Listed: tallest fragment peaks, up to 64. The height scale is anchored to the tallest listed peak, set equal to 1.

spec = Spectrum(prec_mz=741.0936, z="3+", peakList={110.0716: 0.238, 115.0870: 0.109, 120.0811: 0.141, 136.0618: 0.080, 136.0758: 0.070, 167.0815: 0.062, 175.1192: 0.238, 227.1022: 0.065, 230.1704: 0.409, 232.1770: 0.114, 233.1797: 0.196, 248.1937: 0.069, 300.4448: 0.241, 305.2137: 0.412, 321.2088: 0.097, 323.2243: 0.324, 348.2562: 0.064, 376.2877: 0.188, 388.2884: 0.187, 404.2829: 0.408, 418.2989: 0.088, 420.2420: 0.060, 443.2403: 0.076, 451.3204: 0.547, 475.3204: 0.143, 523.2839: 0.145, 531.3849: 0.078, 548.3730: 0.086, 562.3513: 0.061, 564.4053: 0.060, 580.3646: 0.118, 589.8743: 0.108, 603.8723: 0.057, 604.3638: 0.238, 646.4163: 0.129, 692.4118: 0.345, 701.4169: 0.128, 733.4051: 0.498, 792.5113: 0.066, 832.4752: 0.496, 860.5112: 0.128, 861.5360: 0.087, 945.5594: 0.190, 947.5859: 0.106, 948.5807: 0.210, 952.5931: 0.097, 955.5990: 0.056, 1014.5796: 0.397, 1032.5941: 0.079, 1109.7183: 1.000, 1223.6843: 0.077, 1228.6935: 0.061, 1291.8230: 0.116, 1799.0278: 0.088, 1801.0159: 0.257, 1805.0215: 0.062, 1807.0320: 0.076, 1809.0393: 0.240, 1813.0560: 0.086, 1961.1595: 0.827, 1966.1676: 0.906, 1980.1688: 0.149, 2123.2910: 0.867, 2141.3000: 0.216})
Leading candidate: [+304.2071]-VAEEVLS[+79.9663]PK[+304.2071]EK[+304.2071], probability 99%
Formula: C78[13C]21H169N16[15N]6O31P
Mass error: +0.1 ppm
Intensity explained: 38%
Cleavages seen: 9 of 10
From protein: Titin (TTN, Q8WZ42)
Location: 3912-3922
Protein's organism: Homo sapiens
Observed mass: 2220.259 Da
Cleavage: one end was not made by the enzyme
Residues whose order the peaks leave open: P8-K9
Annotation: 1109.7183: y4; 451.3204: y1; 733.4051: b4; 832.4752: b5; 305.2137: cleaved tag; 404.2829: b1; 1014.5796: b7-H3PO4; 604.3638: b3; 945.5594: b6; 376.2877: a1; 475.3204: b2; 646.4163: y6-H3PO4^2; 860.5112: y10-H3PO4^2; 580.3646: y2; 1291.8230: y6-H3PO4; 589.8743: y5-H3PO4^2; 562.3513: y2-H2O

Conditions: In terms of species, the sample is from Homo sapiens. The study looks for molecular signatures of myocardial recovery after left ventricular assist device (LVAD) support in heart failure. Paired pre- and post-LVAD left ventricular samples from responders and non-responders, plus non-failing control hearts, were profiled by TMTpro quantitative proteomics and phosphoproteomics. Enzymatic digestion was performed using trypsin. Instrument used: Q Exactive HF-X. The peak lists were processed by MaxQuant, which moves fragments of known charge to their 1+ m/z.